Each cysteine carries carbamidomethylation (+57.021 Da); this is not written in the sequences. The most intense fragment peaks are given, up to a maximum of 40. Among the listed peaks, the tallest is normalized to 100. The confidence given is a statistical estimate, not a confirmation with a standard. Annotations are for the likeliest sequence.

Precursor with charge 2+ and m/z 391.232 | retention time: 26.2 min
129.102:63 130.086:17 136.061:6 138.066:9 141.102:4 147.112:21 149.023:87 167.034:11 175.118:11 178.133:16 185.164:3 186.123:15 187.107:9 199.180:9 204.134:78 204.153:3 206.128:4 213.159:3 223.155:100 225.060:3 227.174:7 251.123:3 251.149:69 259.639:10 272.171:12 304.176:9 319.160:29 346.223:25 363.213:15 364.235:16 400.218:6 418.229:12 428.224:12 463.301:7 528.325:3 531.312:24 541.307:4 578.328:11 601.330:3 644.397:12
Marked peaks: 147.11 (y_1 +K), 204.13 (y_2 +G), 319.16 (y_3 +N[+0.9840]), 418.23 (y_4 +V), 531.31 (y_5 +L), 644.40 (y_6 +I), 251.15 (b_2 +HI), 364.24 (b_3 +L), 463.30 (b_4 +V), 578.33 (b_5 +N[+0.9840]), 129.10 (y_1-H2O), 130.09 (y_1-NH3), 186.12 (y_2-H2O), 187.11 (y_2-NH3), 400.22 (y_4-H2O), 346.22 (b_3-H2O), 223.16 (a_2), 185.16 (internal LV-CO), 199.18 (internal IL-CO), 213.16 (internal LV), 227.17 (internal IL)
Possible sequences:
* HILVN[+0.9840]GK (about even)
* HILVGN[+0.9840]K (less likely)
Two adjacent residues could be the other way round.

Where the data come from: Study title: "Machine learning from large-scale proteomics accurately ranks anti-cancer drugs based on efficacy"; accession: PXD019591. organism=Homo sapiens. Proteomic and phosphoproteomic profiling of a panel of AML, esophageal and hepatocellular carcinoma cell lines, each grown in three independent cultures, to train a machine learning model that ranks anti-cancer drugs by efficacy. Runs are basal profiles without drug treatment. Sample details: material: cancer cell line. The peptides result from digestion with trypsin. Fragment spectra were generated by HCD and measured on Q Exactive Plus.